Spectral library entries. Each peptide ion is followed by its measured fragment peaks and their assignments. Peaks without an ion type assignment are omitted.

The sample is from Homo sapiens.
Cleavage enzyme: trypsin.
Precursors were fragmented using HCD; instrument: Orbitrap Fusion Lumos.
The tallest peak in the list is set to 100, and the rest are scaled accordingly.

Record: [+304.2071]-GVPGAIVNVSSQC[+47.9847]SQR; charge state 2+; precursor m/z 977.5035
[303.177, 100] y2
[461.304, 81] b2
[390.209, 79] y3
[175.119, 35] y1
[433.309, 24] a2
[362.236, 24] b1
[686.416, 21] b5
[799.500, 18] b6
[373.183, 17] y3-NH3
[286.151, 16] y2-NH3
[1013.613, 16] b8 M+1
[541.203, 16] y4
[1012.611, 15] b8
[898.568, 14] b7
[1111.679, 11] b9
[843.327, 9] y7
Certainty: 0.90